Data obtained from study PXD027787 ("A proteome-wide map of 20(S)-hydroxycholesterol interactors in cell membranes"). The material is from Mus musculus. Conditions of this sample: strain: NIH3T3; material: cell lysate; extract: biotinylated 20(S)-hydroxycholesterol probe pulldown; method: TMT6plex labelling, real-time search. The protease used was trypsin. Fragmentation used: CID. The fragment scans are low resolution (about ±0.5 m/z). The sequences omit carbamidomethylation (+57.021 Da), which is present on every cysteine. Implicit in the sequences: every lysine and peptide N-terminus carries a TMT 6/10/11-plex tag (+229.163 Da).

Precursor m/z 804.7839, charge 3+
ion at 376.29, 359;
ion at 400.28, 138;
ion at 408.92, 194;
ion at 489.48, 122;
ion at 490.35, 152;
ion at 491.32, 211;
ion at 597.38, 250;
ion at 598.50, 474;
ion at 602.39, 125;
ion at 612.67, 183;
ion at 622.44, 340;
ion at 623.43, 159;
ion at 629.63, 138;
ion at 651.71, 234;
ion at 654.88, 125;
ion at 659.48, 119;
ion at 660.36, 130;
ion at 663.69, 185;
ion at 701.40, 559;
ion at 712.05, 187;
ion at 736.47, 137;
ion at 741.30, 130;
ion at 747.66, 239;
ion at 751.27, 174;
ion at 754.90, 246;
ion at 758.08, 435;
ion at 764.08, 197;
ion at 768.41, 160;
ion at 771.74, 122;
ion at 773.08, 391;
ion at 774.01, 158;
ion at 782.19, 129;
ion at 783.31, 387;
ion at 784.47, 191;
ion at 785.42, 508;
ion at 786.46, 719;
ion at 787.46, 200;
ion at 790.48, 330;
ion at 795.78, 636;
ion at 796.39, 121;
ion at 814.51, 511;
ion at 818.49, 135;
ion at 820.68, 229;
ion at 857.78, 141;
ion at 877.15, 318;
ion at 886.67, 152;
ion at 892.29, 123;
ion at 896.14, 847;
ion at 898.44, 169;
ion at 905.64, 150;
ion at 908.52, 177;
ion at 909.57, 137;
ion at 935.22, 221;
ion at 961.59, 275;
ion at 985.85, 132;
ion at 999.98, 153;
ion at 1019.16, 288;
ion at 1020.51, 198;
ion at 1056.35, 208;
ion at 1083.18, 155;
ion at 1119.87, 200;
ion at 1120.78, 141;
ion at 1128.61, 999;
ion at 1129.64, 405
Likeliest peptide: VANAQSFNAIGVLIYMDK (prob. 90%)
Formula: C104[13C]8H180N24[15N]2O30S | Monoisotopic mass: 2411.3288 Da | Mass error: +0.4 ppm | Cleavages seen: 7 of 17 | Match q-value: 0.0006 | Stretches of unproven order: V1-A2, N3-V12
Marked peaks: [(376.29, "y1+"), (491.32, "y2+"), (622.44, "y3+"), (785.42, "y4+"), (898.44, "y5+"), (400.28, "b2+"), (701.40, "b12++"), (758.08, "b13++"), (814.51, "b14++"), (896.14, "b15++"), (961.59, "b16++"), (1019.16, "b17++"), (768.41, "y4-NH3+")]